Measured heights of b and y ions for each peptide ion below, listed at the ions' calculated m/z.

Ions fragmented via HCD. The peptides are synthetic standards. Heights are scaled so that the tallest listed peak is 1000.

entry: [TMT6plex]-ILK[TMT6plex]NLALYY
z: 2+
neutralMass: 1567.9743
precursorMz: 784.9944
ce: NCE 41
m/z,norm. int.,Ion
182.081,30,y(1)
343.254,290,b(1)
345.145,60,y(2)
456.338,180,b(2)
464.323,810,b(4)(2+)
520.865,930,b(5)(2+)
556.384,1000,b(6)(2+)
612.926,180,b(7)(2+)
694.458,20,b(8)(2+)
813.596,50,b(3)
927.639,180,b(4)
1040.723,90,b(5)
1111.760,60,b(6)
1113.651,10,y(7)
1226.735,10,y(8)

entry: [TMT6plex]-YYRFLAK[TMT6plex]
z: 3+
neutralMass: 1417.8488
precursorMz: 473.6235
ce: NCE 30
m/z,norm. int.,Ion
224.160,20,y(2)(2+)
280.702,20,y(3)(2+)
356.703,520,b(3)(2+)
376.276,450,y(1)
393.234,170,b(1)
430.237,70,b(4)(2+)
432.287,20,y(5)(2+)
447.313,1000,y(2)
486.779,60,b(5)(2+)
513.819,120,y(6)(2+)
522.297,60,b(6)(2+)
556.297,170,b(2)
560.397,320,y(3)
707.465,320,y(4)
1043.588,10,b(6)

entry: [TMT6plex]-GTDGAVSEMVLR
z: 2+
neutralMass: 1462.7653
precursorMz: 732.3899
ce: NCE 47
m/z,norm. int.,Ion
175.119,1000,y(1)
287.192,170,b(1)
288.203,160,y(2)
387.271,40,y(3)
388.239,120,b(2)
503.266,560,b(3)
518.312,200,y(4)
560.288,270,b(4)
631.325,640,b(5)
730.393,200,b(6)
734.387,50,y(6)
817.425,140,b(7)
833.455,40,y(7)
946.468,210,b(8)
961.514,260,y(9)
1077.508,50,b(9)

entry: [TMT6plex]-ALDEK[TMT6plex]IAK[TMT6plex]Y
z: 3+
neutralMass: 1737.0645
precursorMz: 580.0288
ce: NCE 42
m/z,norm. int.,Ion
182.081,60,y(1)
301.207,520,b(1)
414.291,190,b(2)
508.313,150,b(5)(2+)
529.318,1000,b(3)
539.339,270,y(2)
540.863,130,y(5)(2+)
564.855,120,b(6)(2+)
600.374,210,b(7)(2+)
605.384,350,y(6)(2+)
610.376,570,y(3)
658.361,240,b(4)
662.897,100,y(7)(2+)
719.440,110,y(8)(2+)
723.460,290,y(4)

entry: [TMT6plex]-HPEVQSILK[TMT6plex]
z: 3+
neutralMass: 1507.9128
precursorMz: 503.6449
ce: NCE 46
m/z,norm. int.,Ion
184.118,40,b(1)(2+)
232.645,30,b(2)(2+)
297.166,310,b(3)(2+)
346.700,40,b(4)(2+)
367.229,1000,b(1)
376.276,370,y(1)
410.729,10,b(5)(2+)
464.282,30,b(2)
489.360,410,y(2)
593.324,320,b(3)
602.444,70,y(3)
689.476,100,y(4)
692.393,80,b(4)
820.451,20,b(5)

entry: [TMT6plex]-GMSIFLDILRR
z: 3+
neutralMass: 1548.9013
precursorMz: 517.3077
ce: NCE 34
m/z,norm. int.,Ion
175.119,360,y(1)
222.656,20,y(3)(2+)
279.198,1000,y(4)(2+)
331.220,40,y(2)
336.711,40,y(5)(2+)
393.253,50,y(6)(2+)
418.232,40,b(2)
444.304,90,y(3)
466.787,80,y(7)(2+)
505.264,230,b(3)
557.388,80,y(4)
618.348,460,b(4)
672.415,110,y(5)
688.402,360,b(10)(2+)
765.417,270,b(5)
785.499,40,y(6)
993.528,260,b(7)
1219.696,20,b(9)

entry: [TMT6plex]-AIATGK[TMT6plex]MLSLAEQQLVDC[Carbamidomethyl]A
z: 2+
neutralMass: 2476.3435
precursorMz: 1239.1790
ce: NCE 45
m/z,norm. int.,Ion
250.086,110,y(2)
301.207,1000,b(1)
365.113,60,y(3)
414.291,540,b(2)
485.328,430,b(3)
586.376,210,b(4)
643.398,160,b(5)
666.410,690,b(9)(2+)
722.952,210,b(10)(2+)
758.470,290,b(11)(2+)
822.992,210,b(12)(2+)
887.021,70,b(13)(2+)
1000.656,210,b(6)
1131.696,130,b(7)
1244.780,90,b(8)

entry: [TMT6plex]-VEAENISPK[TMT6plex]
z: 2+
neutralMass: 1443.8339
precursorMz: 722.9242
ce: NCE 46
m/z,norm. int.,Ion
329.239,730,b(1)
376.276,480,y(1)
458.281,1000,b(2)
473.328,850,y(2)
529.318,440,b(3)
560.361,220,y(3)
658.361,700,b(4)
673.445,50,y(4)
772.404,760,b(5)
787.488,30,y(5)
885.488,70,b(6)
972.520,30,b(7)

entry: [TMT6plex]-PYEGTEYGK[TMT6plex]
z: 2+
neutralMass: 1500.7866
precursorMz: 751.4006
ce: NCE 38
m/z,norm. int.,Ion
376.276,870,y(1)
433.297,1000,y(2)
490.286,540,b(2)
596.361,860,y(3)
619.329,900,b(3)
676.350,320,b(4)
725.403,330,y(4)
777.398,340,b(5)
826.451,230,y(5)
883.472,940,y(6)
906.441,710,b(6)
1012.515,400,y(7)
1069.504,250,b(7)
1126.525,130,b(8)
1175.578,180,y(8)

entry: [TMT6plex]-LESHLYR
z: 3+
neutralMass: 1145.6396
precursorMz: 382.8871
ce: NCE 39
m/z,norm. int.,Ion
175.119,970,y(1)
294.666,120,y(4)(2+)
338.182,710,y(2)
343.254,730,b(1)
348.698,40,b(4)(2+)
451.266,830,y(3)
472.297,1000,b(2)
559.329,410,b(3)
588.325,70,y(4)
675.357,80,y(5)
696.388,40,b(4)
804.400,30,y(6)